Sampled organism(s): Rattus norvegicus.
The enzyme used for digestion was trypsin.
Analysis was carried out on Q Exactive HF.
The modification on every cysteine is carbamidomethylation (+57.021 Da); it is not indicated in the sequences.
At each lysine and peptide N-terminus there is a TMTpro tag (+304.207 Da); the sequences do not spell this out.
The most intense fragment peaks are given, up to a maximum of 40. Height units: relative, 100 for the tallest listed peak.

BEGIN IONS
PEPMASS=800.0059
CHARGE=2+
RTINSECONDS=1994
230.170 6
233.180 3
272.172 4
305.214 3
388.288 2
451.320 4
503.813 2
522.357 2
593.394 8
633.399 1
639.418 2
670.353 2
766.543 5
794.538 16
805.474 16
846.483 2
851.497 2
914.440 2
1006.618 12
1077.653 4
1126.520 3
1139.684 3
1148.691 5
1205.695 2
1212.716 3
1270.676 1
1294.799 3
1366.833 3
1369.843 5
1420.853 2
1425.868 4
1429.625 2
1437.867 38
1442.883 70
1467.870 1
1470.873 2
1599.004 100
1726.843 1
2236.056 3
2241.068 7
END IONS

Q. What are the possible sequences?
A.
1) GKPDAAK [0.98]

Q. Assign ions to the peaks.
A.
tag ion	305.214
y1	451.320
b4(2+)	503.813
y2	522.357
y3	593.394
a2	766.543
b2	794.538
y5	805.474
b4	1006.618
b5	1077.653
b6	1148.691
p	1599.004

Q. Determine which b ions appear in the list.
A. b2, b4, b5 and b6.

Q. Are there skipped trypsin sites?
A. No, none.

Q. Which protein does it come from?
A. High mobility group protein B1 (Hmgb1, P63159), residues 166 to 172; it is shared, with other genes numbering 9.